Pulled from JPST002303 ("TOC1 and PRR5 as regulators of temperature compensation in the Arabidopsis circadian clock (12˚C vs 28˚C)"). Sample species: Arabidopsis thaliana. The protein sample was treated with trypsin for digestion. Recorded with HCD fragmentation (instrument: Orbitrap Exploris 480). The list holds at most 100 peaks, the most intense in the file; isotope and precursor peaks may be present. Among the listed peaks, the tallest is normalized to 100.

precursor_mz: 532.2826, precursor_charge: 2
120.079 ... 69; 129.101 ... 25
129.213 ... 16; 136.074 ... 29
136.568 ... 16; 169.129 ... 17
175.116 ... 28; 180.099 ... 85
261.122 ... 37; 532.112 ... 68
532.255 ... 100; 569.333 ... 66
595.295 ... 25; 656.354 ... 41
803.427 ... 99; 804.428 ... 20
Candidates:
- LM[Oxidation]FSPPSLR, 0.90
Modifications: oxidation on M2 | Chemical formula: C48H78N12O13S | Monoisotopic mass: 1062.5532 Da | Mass error: -2.4 ppm | Intensity explained: 43% | Order taken from the database: L1-M2, F3-S4, P5-L8
Matched peaks: 120.08 imm F, 175.12 y1+, 261.12 b2+, 569.33 y5+, 803.43 y7+, 804.43 y7+ 13C